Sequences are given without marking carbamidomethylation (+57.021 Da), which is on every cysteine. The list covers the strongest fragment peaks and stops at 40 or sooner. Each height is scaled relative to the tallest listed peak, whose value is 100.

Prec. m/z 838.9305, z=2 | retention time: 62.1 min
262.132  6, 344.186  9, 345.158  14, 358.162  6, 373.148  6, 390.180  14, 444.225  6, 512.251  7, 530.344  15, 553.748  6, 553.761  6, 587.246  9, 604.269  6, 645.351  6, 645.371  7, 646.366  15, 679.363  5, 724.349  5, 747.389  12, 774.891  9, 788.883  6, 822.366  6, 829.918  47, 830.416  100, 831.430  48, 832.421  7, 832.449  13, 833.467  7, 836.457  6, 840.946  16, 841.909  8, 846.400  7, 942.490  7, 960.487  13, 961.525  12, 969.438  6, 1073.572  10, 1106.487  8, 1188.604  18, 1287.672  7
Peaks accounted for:
830.416  prec-NH3 2+
829.918  prec-H2O 2+
1188.604  y10
530.344  y5
390.180  b4
960.487  y8
1073.572  y9
774.891  y14 2+
587.246  b6-NH3
645.371  y6
1287.672  y11
942.490  y8-H2O
846.400  b8
373.148  b4-NH3
358.162  internal DLE
604.269  b6
Top candidate: QGGFVDLEWDGGLKR (99%)
PTMs: none | Molecular formula: C75H113N21O23 | Calculated monoisotopic mass: 1675.8318 Da | Intensity explained: 54% | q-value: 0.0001 | Precursor neutral mass: 1675.846 Da | Order not fixed by the main ion series: G2-F4, G11-R15

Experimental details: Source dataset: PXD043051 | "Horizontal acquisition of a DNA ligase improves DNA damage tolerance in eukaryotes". The sample was sourced from Adineta vaga. Conditions of this sample: material: whole animal soluble protein extract. Protein cleavage by trypsin. These spectra were measured on timsTOF Pro.